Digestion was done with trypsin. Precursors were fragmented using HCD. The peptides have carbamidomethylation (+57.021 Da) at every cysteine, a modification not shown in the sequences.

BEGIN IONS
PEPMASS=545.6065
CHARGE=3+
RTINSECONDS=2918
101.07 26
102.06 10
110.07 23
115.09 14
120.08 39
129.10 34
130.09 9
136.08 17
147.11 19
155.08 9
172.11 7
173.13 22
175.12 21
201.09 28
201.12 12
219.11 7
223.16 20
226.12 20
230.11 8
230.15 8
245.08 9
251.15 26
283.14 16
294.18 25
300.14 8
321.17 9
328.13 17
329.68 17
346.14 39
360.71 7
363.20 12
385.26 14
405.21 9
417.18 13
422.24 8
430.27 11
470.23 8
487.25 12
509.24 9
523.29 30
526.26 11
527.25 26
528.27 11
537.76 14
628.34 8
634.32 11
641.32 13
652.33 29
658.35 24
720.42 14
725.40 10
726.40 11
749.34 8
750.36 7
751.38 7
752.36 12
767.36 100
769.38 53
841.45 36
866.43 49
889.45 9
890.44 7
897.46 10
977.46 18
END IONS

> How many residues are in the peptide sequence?
The peptide is 14 residues long.

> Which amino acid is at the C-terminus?
Lysine [K].

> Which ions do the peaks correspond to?
y1	147.11
y2	294.18
y3	422.24
y4	523.29
y5	652.33
y6	767.36
y7	866.43
b2	230.15
b4	487.25
b6	641.32
b6^2	321.17
b7	769.38
y1-H2O	129.10
y1-NH3	130.09
y3-NH3	405.21
y5-H2O	634.32
y6-H2O	749.34
y8-NH3	977.46
y9-NH3^2	537.76
b4-NH3	470.23
b5-H2O	526.26
b5-NH3	527.25
b7-H2O	751.38
b7-NH3	752.36
GP internal	155.08
PQ internal	226.12
TQ internal	230.11
DE internal	245.08
QGP internal	283.14
Imm-Q	101.07
Imm-E	102.06
Imm-F	120.08

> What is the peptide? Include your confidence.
{"KTEQGPQVDETQFK": "high"}